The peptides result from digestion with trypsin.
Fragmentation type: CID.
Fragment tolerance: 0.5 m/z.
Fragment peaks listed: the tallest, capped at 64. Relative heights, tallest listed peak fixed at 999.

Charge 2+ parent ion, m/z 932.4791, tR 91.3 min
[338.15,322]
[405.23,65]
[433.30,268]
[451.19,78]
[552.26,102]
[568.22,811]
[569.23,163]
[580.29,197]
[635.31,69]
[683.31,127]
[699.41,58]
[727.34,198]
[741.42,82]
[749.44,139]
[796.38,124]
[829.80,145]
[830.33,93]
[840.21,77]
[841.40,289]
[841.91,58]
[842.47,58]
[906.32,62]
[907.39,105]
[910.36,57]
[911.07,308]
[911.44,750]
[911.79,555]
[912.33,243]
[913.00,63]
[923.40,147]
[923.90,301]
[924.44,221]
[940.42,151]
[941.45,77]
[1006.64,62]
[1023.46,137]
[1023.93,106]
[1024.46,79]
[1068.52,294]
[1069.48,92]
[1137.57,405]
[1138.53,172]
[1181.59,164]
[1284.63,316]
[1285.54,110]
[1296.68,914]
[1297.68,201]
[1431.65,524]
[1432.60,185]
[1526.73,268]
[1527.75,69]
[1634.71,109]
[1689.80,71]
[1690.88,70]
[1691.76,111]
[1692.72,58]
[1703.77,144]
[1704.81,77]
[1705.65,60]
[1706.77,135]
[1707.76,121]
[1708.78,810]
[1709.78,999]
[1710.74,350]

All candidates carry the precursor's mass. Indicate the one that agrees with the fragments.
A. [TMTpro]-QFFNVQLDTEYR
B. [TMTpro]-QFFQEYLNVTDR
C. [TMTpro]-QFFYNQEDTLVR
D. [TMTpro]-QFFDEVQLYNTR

Answer: A

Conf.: 0.99
Peak assignments: b(8) = 1296.68; y(4) = 568.22; y(11) = 1431.65; y(9) = 1137.57; y(2) = 338.15; y(10) = 1284.63; prec-H2O++ = 923.90; b(6) = 1068.52; b(4) = 841.40; b(1) = 433.30; b(10) = 1526.73; y(7) = 924.44; b(8) isotope = 1297.68; b(3) = 727.34; b(2) = 580.29; y(11) isotope = 1432.60; y(9) isotope = 1138.53; b(7) = 1181.59; y(4) isotope = 569.23; b(5) = 940.42; y(8) = 1023.46; y(5) = 683.31; y(6) = 796.38; y(10) isotope = 1285.54; y(7)-NH3 = 907.39; a(2) = 552.26; b(6) isotope = 1069.48; b(5) isotope = 941.45; b(11) = 1689.80; b(11) isotope = 1690.88; b(10) isotope = 1527.75; a(1) = 405.23; y(7)-H2O = 906.32; a(3) = 699.41